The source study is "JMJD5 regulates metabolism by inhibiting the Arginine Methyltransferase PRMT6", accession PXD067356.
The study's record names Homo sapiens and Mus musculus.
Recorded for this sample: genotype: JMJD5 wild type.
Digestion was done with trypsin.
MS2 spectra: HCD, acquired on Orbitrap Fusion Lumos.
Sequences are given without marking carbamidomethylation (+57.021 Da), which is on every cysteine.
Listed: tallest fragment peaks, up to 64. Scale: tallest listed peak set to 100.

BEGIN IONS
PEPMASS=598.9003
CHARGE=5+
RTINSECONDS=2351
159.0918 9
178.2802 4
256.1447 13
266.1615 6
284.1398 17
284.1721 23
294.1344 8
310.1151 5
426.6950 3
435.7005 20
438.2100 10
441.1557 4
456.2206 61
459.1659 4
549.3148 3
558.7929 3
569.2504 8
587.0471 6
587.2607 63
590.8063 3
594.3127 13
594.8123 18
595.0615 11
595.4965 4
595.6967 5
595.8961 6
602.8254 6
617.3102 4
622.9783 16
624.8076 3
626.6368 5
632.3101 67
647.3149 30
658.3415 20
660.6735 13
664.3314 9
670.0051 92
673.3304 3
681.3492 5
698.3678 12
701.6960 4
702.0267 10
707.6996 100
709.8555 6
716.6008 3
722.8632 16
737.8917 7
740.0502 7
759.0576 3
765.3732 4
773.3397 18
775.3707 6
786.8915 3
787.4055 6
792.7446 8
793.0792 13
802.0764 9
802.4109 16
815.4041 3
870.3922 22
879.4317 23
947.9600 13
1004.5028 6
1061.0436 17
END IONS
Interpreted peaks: y2 284.1721, y4 456.2206, y5 587.2607, y5++ 294.1344, y6 773.3397, y7 870.3922, y7++ 435.7005, y10++ 617.3102, y11++ 681.3492, y12++ 709.8555, b5 647.3149, b9++ 558.7929, b10++ 594.3127, b11++ 658.3415, b12++ 722.8632, b13++ 786.8915, b14++ 815.4041, b15++ 879.4317, b16++ 947.9600, b16+++ 632.3101, b17++ 1004.5028, b17+++ 670.0051, b18++ 1061.0436, b18+++ 707.6996, b19+++ 740.0502, b20+++ 802.0764, y2-H2O 266.1615, y4-H2O 438.2100, y5-H2O 569.2504, y7-H2O++ 426.6950, y13-NH3++ 765.3732, parent-NH3^5 595.4965, internal PW-CO 256.1447, internal PW 284.1398, internal GDH 310.1151, internal MGDH 441.1557, imm. W 159.0918, b10++ isotope 594.8123, parent-NH3^5 isotope 595.6967, parent-NH3^5 2nd isotope 595.8961, b20+++ isotope 802.4109
Assignment: LFRDDERALAQEQGQHLIPWMGDHK 0.99
PTMs: none; Calculated mass: 2989.4617 Da; Error: +1.1 ppm; Cleavages seen: 15 of 24; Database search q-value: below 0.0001; Neutral mass: 2989.465 Da; Residues whose order the peaks leave open: L1-D5, E6-L9, G22-D23, H24-K25